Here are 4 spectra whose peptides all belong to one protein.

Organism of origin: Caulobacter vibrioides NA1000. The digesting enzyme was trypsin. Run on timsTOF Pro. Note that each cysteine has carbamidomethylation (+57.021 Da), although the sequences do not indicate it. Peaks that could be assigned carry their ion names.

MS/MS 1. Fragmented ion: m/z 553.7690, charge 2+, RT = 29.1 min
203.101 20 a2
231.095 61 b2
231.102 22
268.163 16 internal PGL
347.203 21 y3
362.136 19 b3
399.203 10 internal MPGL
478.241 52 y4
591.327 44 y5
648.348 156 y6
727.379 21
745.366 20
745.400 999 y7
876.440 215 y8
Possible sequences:
1. TEMPGLMATR (confidence 99%)

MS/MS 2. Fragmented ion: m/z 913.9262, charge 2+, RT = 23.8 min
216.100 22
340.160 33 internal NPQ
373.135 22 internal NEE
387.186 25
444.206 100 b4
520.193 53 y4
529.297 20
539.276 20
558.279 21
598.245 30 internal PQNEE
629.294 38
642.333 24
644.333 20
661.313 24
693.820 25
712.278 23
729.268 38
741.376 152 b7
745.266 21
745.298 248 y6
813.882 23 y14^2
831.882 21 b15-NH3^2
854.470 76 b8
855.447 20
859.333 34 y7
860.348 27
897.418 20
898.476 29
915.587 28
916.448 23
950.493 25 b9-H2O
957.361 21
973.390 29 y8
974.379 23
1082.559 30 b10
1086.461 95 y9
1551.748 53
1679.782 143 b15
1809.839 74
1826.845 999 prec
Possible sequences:
1. AEKDPSILNNPQNEEE (confidence 99%)

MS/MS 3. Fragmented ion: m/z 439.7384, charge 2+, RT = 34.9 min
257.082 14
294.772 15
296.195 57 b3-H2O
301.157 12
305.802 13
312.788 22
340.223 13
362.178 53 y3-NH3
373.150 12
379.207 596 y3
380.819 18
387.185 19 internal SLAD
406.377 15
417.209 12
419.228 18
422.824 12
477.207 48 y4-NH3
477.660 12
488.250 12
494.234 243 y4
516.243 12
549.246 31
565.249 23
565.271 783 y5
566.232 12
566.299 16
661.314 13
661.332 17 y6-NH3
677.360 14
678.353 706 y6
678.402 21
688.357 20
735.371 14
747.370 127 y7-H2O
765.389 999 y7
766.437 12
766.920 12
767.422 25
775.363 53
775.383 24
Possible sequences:
1. ISLADFGR (confidence 99%)

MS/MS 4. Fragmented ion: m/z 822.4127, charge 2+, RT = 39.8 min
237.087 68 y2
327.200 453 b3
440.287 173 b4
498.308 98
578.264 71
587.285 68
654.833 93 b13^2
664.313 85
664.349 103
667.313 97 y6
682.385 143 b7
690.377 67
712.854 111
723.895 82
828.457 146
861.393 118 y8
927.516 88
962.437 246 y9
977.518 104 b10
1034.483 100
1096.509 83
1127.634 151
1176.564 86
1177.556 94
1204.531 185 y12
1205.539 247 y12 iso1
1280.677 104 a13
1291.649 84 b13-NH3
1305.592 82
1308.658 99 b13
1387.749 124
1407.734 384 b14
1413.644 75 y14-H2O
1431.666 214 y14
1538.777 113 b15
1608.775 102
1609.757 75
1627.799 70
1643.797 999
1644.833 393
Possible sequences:
1. LVNLGNATGHPSFVMS (confidence 99%)

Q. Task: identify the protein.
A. Adenosylhomocysteinase (ahcY, Q9ABH0).

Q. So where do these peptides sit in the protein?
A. ISLADFGR (9-16), TEMPGLMATR (24-33), AEKDPSILNNPQNEEE (143-158), LVNLGNATGHPSFVMS (375-390).

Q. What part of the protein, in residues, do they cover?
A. Coverage = 50/463 residues = 11%.